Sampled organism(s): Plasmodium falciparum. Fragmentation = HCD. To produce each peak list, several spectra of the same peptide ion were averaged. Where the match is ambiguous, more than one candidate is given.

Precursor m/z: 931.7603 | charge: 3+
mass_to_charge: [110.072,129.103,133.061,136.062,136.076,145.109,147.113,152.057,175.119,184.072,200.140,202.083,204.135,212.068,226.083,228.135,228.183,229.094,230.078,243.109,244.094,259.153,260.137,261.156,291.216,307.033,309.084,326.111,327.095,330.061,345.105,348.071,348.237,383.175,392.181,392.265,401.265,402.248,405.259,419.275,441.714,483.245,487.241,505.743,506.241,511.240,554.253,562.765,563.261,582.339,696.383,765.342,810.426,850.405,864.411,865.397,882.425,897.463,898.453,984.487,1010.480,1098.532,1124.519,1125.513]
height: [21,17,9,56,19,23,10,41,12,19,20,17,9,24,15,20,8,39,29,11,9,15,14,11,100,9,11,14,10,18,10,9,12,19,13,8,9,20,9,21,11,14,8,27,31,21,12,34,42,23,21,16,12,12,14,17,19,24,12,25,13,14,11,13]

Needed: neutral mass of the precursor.
2792.259 Da, from (m/z − 1.00728) × 3.

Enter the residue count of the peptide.
Residues: 22.

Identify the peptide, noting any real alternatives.
(+144.10)-DNHNGTVQNINDDNNSSNNYQK(+144.10)
Reliability: 99%

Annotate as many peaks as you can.
imm(H) 110.07, imm(Y) 136.08, intact tag 145.11, int NS-H2O 184.07, int VQ-CO 200.14, int NS 202.08, int VQ 228.14, int NN 229.09, int ND 230.08, int QN 243.11, b_1 260.14, y_1 291.22, int NDD 345.11, b_6-H2O++ 383.18, b_6++ 392.18, y_2-H2O 401.27, y_2-NH3 402.25, y_2 419.28, b_7++ 441.71, a_3 483.25, b_8++ 505.74, b_8++ 13C 506.24, b_3 511.24, b_9-NH3++ 554.25, b_9++ 562.77, b_9++ 13C 563.26, y_3 582.34, y_4 696.38, b_6-H2O 765.34, y_5 810.43, b_7-H2O 864.41, b_7-NH3 865.40, b_7 882.43, y_6 897.46, y_6 13C 898.45, y_7 984.49, b_8 1010.48, y_8 1098.53, b_9 1124.52, b_9 13C 1125.51

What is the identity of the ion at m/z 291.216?
m/z: 291.216 | Ion: y_1 | Description: the last residue (K), charge 1+